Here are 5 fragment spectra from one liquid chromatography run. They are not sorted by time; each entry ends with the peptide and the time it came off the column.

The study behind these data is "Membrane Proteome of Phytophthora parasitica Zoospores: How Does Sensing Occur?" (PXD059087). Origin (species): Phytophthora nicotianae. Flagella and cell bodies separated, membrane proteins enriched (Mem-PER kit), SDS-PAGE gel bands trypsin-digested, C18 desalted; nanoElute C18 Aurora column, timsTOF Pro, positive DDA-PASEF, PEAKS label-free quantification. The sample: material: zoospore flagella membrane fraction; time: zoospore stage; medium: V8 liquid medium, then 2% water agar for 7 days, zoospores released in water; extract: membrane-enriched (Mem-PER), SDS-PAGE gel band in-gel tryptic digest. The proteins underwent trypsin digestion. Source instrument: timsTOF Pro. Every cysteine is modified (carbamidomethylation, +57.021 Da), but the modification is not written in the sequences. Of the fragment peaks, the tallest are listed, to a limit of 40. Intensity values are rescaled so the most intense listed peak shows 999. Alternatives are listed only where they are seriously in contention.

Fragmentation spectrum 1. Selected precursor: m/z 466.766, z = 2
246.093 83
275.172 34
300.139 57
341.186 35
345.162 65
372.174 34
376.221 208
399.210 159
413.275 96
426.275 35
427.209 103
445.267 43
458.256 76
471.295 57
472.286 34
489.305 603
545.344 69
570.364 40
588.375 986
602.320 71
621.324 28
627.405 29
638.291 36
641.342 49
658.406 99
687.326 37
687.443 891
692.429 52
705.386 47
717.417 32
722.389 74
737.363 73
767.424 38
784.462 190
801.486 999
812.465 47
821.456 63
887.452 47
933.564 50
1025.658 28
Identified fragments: 275.172: y2 | 376.221: y3 | 489.305: y4 | 588.375: y5 | 687.443: y6 | 801.486: y7 | 246.093: b2 | 345.162: b3 | 471.295: y4-H2O | 570.364: y5-H2O | 784.462: y7-NH3 | 641.342: b6-NH3 | 458.256: prec-NH3²⁺ | 413.275: internal-VVIT | 426.275: internal-NVVI
Suggested sequence: MNVVITQK (99%)
RT (min): 13.7

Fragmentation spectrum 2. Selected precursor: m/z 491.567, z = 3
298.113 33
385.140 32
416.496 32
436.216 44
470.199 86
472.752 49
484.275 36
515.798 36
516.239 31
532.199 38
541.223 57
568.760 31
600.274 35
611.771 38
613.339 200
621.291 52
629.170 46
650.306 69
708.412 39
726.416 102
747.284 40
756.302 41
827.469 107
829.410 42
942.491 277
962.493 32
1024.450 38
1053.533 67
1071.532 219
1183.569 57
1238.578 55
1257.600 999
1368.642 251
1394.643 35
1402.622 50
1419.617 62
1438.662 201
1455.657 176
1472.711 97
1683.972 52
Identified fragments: 613.339: y5 | 726.416: y6 | 827.469: y7 | 942.491: y8 | 1071.532: y9 | 1257.600: y11 | 747.284: b7 | 708.412: y6-H2O | 1053.533: y9-H2O | 1183.569: y10-NH3 | 1368.642: y12-NH3 | 385.140: b4-NH3 | 611.771: b11-NH3²⁺
Suggested sequence: SQGEEDTLEHLSK (99%)
RT (min): 13.0

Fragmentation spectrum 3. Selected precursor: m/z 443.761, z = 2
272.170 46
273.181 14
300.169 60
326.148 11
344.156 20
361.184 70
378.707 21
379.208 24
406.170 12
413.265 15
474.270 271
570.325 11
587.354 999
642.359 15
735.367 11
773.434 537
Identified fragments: 361.184: y3 | 474.270: y4 | 587.354: y5 | 773.434: y6 | 300.169: b2 | 344.156: y3-NH3 | 570.325: y5-NH3 | 378.707: y6-NH3²⁺
Suggested sequence: IWLIGER (99%)
RT (min): 29.9

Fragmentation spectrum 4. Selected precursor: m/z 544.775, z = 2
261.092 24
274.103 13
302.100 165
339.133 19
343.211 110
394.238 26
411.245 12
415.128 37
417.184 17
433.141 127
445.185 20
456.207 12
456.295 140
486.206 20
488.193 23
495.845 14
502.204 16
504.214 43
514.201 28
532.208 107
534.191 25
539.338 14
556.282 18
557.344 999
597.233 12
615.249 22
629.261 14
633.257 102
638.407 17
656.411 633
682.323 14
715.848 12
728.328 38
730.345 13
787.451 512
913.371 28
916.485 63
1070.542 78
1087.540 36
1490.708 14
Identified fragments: 343.211: y3 | 456.295: y4 | 557.344: y5 | 656.411: y6 | 787.451: y7 | 916.485: y8 | 302.100: b3 | 433.141: b4 | 532.208: b5 | 633.257: b6 | 539.338: y5-H2O | 638.407: y6-H2O | 415.128: b4-H2O | 514.201: b5-H2O | 615.249: b6-H2O | 728.328: b7-H2O | 274.103: a3 | 504.214: a5 | 261.092: internal-EM | 417.184: internal-GEMV
Suggested sequence: DGEMVTLPAR (99%)
RT (min): 22.5

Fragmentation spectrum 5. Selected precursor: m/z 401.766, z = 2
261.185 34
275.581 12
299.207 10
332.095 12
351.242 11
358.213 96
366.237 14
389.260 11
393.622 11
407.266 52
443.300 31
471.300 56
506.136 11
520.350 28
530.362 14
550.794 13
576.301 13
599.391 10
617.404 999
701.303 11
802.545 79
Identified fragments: 407.266: y3 | 520.350: y4 | 617.404: y5 | 358.213: internal-PIF | 471.300: internal-PIFI
Suggested sequence: GKPIFIK (90%)
RT (min): 8.8